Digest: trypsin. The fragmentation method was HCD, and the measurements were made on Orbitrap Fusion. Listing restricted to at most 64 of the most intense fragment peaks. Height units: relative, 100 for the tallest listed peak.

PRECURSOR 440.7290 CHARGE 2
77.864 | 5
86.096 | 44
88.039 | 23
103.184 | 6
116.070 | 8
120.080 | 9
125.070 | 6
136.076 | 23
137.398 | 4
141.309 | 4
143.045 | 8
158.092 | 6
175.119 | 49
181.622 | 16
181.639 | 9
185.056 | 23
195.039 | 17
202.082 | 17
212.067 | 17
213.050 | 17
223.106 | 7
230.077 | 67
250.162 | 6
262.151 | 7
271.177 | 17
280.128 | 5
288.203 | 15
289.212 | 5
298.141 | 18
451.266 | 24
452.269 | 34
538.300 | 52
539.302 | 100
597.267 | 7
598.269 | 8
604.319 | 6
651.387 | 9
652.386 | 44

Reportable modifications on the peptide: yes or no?
The answer is no.

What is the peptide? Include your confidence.
DNISYIR
Confidence in the match: 99%

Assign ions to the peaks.
b2+ 230.077; y4+ 538.300; y1+ 175.119; Imm-L/I 86.096; y3+ 451.266; Imm-Y 136.076; a1+ 88.039; a2+ 202.082; b2-NH3+ 213.050; y2-NH3+ 271.177; b2-H2O+ 212.067; y2+ 288.203; y5+ 651.387; y1-NH3+ 158.092

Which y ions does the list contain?
y1, y2, y3, y4 and y5.

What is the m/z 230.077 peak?
m/z 230.077, ion b2+, the first 2 residues (DN), charge 1+.

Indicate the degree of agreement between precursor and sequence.
The calculated m/z comes out at 440.7298, for an error of -1.8 ppm.